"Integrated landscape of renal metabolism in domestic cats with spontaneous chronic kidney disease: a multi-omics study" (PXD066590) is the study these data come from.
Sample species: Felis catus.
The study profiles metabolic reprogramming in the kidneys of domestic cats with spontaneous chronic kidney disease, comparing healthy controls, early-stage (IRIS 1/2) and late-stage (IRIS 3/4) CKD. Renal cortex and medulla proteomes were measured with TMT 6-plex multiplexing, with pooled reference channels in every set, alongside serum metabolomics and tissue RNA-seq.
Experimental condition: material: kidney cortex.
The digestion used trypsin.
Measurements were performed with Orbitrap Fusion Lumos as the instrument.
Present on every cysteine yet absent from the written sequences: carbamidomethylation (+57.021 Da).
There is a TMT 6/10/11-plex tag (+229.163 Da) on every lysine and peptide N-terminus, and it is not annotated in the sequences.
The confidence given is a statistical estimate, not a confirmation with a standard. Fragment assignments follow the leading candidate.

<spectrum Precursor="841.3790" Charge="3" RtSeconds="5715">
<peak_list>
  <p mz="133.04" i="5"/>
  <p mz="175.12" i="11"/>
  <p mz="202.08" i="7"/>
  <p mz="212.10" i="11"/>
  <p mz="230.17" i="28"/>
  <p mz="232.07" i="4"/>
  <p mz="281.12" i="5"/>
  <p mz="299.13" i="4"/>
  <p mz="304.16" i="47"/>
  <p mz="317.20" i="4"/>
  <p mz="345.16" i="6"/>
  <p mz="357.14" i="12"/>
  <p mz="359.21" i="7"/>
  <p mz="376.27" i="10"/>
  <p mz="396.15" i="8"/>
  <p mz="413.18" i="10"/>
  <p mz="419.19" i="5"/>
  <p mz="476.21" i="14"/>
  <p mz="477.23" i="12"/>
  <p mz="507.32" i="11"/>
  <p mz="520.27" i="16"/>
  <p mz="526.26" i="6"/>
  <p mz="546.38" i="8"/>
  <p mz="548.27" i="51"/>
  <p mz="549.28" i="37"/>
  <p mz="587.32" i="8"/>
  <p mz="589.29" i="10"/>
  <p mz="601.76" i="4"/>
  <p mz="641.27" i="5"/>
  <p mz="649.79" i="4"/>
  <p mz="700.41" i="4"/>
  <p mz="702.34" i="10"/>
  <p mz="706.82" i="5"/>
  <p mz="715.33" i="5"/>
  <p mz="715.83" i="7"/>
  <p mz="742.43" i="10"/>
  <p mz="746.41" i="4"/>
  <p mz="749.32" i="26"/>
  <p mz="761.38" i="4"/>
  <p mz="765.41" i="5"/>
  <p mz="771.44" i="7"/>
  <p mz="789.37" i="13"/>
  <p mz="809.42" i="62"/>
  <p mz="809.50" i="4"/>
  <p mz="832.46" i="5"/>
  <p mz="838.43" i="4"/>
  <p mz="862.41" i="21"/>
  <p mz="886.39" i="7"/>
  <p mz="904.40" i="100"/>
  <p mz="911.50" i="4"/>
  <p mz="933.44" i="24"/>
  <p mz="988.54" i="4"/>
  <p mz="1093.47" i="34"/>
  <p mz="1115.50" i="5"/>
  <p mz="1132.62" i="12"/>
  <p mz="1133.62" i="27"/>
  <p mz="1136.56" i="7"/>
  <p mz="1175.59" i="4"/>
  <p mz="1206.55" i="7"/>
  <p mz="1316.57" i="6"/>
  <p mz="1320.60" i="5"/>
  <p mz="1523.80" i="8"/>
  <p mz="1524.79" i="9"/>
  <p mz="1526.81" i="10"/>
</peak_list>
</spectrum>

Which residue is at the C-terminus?
That is arginine (R).

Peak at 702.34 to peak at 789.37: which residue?
Taking the difference yields 87.03, in agreement with serine (S), residue mass 87.03.

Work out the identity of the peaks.
y1 +R 175.12
y2 +E 304.16
y3 +D 419.19
y4 +G 476.21
y5 +I 589.29
y6 +C 749.32
y7 +L 862.41
y8 +A 933.44
y9 +C 1093.47
y10 +L 1206.55
y11 +N 1320.60
b1 +S 317.20
b2 +C 477.23
b3 +A 548.27
b5 +PG 702.34
b6 +S 789.37
b7 +D 904.40
b9 +PN 1115.50
b11 +SN 1316.57
b7-H2O 886.39
a3 520.27
a6 761.38
int NS 202.08
int PN 212.10
int CA 232.07
int PNS-H2O 281.12
int PNS 299.13
int LCA 345.16
int PGSD 357.14
int PNSN 413.18
int PNSNL 526.26
imm(C(cam)) 133.04
cleaved tag 230.17

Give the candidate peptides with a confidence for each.
* SCAPGSDPNSNLCALCIGDER	0.99

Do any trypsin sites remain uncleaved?
Missed sites: 0.